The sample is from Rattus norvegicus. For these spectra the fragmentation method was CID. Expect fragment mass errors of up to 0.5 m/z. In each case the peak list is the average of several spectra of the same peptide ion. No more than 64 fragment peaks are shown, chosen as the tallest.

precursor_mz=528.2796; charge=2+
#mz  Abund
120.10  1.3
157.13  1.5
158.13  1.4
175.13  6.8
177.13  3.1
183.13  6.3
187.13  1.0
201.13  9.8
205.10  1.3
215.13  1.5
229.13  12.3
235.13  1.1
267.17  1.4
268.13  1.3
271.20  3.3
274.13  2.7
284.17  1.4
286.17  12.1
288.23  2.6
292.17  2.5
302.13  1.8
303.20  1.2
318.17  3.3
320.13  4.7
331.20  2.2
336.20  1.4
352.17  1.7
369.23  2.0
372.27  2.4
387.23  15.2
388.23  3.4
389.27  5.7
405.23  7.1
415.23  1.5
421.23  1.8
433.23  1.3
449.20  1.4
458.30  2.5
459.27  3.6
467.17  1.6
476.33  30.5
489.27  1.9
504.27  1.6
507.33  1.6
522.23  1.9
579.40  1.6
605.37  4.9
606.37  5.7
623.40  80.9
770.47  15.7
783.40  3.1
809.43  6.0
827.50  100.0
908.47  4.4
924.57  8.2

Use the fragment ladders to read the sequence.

The precursor appears at m/z 528.2796 with charge 2+; its neutral mass is 1054.545 Da.

Beginning at water plus a proton (19.018), read the y ions from the C-terminus:
y1 175.13: +156.11 = R
y2 288.23: +113.10 = L/I
y3 389.27: +101.04 = T
y4 476.33: +87.06 = S
y5 623.40: +147.07 = F
y6 770.47: +147.07 = F
y7 827.50: +57.03 = G
Taking the last y ion from MH+ leaves 228.05 = a gap that could be D + L/I, or E + V, or M + P, or N + N

b fragments, read from the N-terminus, starting with one proton (1.007):
b2 229.13: +228.12 = a gap that could be D + L/I, or E + V, or M + P, or N + N
b3 286.17: +57.04 = G
b4 433.23: +147.06 = F

Sequence with mass gaps: [gap 228.12]GFFSTLR. Any L could be I.

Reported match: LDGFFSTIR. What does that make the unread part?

228.12: LD, 228.111 by calculation
The peptide's calculated mass is 1054.545 Da.

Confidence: high, 99%
Peak annotations: 175.13 y1, 201.13 a2, 229.13 b2, 271.20 y2-NH3, 286.17 b3, 288.23 y2, 372.27 y3-NH3, 389.27 y3, 433.23 b4, 458.30 y4-H2O, 459.27 y4-NH3, 476.33 y4, 605.37 y5-H2O, 606.37 y5-NH3, 623.40 y5, 770.47 y6, 809.43 y7-H2O, 827.50 y7, 924.57 y8-H2O